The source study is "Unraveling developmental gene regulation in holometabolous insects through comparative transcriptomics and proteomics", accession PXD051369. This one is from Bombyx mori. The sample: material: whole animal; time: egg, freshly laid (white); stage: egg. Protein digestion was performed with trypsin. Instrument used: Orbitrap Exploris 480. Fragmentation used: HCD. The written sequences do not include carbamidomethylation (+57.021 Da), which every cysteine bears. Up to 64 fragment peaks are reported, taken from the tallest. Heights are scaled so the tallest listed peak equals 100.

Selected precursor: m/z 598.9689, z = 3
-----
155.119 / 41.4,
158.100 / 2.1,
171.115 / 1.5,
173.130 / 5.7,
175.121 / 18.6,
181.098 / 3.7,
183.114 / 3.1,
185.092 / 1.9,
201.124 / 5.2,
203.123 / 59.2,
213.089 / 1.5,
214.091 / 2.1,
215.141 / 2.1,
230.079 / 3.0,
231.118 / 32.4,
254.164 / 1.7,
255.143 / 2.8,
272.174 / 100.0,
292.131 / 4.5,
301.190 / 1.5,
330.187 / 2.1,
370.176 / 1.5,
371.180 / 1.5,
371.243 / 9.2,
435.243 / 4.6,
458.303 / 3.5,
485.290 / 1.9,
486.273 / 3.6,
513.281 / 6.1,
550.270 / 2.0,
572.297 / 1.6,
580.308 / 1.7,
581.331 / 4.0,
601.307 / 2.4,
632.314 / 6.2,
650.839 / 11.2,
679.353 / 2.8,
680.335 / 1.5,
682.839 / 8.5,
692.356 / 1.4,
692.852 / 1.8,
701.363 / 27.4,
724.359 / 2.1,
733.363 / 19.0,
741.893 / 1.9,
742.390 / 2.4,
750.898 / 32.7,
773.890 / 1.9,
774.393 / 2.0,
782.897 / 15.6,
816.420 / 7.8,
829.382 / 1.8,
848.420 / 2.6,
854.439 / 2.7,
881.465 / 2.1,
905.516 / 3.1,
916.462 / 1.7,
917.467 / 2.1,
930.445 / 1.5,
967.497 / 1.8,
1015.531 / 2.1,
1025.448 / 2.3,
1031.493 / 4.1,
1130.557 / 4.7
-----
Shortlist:
1) VMVTTGGTNLRDDIM(+15.99)R	near certain, 99%
Mods: oxidation on M15 | Molecular formula: C72H127N23O26S2 | Calculated monoisotopic mass: 1793.8764 Da | Precursor error: +4.7 ppm | Share of listed intensity explained: 53% | Bond coverage: 8 of 15 | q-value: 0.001 | From protein: RNA helicase (A0A8R2LZM7) | Precursor neutral mass: 1793.885 Da
Peaks accounted for: y1 175.12 | a2 203.12 | b2 231.12 | b3 330.19 | y3-CH4SO 371.24 | y3 435.24 | TNLR internal 485.29 | y4-CH4SO 486.27 | y4 550.27 | y11^2 632.31 | y12-CH4SO^2 650.84 | y12^2 682.84 | y13-CH4SO^2 701.36 | y13-H2O^2 724.36 | y13^2 733.36 | y14-CH4SO^2 750.90 | y14-H2O^2 773.89 | y14-H2O^2 iso1 774.39 | y14^2 782.90 | y15-CH4SO^2 816.42 | y15^2 848.42 | y7-NH3 917.47